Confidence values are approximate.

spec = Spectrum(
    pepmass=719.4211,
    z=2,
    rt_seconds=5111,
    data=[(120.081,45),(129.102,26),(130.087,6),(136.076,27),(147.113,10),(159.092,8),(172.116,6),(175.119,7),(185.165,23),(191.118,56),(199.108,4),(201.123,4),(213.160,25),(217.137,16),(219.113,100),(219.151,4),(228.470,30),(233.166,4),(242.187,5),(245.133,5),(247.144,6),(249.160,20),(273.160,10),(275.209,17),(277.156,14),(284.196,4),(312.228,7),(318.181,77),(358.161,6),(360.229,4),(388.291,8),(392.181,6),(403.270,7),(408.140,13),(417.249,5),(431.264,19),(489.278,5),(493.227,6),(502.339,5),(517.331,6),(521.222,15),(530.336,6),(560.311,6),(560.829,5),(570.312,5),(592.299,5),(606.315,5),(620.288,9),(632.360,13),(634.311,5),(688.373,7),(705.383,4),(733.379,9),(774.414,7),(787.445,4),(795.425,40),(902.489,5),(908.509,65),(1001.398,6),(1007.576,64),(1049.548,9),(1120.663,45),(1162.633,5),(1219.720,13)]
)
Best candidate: AFVLVLYDEIKK
Estimated probability: 50%
Could also be: AFVLVLYDELKK [50%]
Observed mass: 1436.828 Da
Annotation, taking the likeliest candidate:
* 219.113 = b2
* 318.181 = b3
* 908.509 = y7
* 1007.576 = y8
* 191.118 = a2
* 1120.663 = y9
* 120.081 = F immonium
* 795.425 = y6
* 136.076 = Y immonium
* 129.102 = y1-H2O
* 213.160 = internal VL
* 185.165 = internal VL-CO
* 249.160 = internal LY-CO
* 431.264 = b4
* 275.209 = y2
* 521.222 = internal LYDE
* 277.156 = internal LY
* 1219.720 = y10
* 408.140 = internal YDE
* 632.360 = y5
* 147.113 = y1
* 388.291 = y3
* 403.270 = a4
* 312.228 = internal VLV
* 130.087 = y1-NH3
* 530.336 = b5
* 517.331 = y4
* 392.181 = internal LYD
* 358.161 = internal DEI
* 247.144 = internal FV
* 560.829 = y9^2
* 242.187 = internal IK
* 502.339 = a5
* 360.229 = internal FVL
* 219.151 = internal FV-CO

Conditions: In terms of species, the sample is from Homo sapiens. Conditions of this sample: strain: HEK-293T; material: nuclear extract; extract: mNeonGreen-Trap immunoprecipitation. Enzymatic digestion was performed using trypsin. Fragmentation: HCD; instrument: Orbitrap Exploris 480.